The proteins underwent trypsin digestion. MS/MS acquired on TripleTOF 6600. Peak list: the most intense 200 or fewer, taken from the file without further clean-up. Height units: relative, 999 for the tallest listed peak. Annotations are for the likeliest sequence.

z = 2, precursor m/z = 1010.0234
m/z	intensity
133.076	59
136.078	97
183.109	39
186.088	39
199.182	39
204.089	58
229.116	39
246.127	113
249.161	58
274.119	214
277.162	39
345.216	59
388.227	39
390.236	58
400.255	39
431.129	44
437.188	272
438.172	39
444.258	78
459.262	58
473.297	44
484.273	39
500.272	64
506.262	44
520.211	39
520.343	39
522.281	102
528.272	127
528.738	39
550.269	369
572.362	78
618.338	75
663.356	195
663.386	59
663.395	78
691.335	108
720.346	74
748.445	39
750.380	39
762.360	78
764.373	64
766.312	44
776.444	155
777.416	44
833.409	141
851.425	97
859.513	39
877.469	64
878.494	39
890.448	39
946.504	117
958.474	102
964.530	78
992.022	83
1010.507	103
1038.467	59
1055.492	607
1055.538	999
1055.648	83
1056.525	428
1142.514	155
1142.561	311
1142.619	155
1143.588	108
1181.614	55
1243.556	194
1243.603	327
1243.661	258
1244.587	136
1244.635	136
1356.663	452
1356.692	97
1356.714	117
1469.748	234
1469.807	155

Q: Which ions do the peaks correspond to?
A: [(444.26, "y4"), (691.34, "y6 +SC[Carbamidomethyl]"), (762.36, "y7 +A"), (958.47, "y9 +PV"), (1055.54, "y10 +P"), (528.27, "y10++"), (1142.56, "y11 +S"), (1243.60, "y12 +T"), (1356.69, "y13 +L"), (1469.81, "y14 +L"), (274.12, "b2 +C[Carbamidomethyl]L"), (437.19, "b3 +Y"), (550.27, "b4 +I"), (663.36, "b5 +L"), (776.44, "b6 +L"), (877.47, "b7 +T"), (964.53, "b8 +S"), (946.50, "b8-H2O"), (246.13, "a2"), (748.45, "a6"), (136.08, "immonium Y")]

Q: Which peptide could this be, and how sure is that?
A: {"C[Carbamidomethyl]LYILLTSPPVASC[Carbamidomethyl]PTAR": "99%"}

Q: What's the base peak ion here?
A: m/z 1055.538: y10, the last 10 residues (PPVASCPTAR), charge 1+.